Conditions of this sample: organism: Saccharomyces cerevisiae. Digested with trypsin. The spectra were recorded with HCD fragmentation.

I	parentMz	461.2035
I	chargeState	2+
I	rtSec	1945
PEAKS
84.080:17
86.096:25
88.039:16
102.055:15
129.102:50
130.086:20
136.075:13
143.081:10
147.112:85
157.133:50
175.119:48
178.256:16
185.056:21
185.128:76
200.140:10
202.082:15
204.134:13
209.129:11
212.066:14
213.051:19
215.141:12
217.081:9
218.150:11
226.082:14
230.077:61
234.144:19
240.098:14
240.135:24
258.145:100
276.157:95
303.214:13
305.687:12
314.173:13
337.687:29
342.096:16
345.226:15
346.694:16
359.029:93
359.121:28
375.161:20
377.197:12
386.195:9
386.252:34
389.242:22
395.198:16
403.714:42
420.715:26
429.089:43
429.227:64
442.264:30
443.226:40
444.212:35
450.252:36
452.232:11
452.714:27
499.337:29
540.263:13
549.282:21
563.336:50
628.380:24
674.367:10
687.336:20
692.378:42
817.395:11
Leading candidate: SM(ox)FNHNR
Probability correct: 90%
PTMs: oxidation on M2; Calculated mass: 920.3923 Da; Precursor neutral mass: 920.392 Da; Order not shown by the fragments: S1-M2, N4-N6
Interpreted peaks: y1 (175.119), y4 (540.263), y5 (687.336)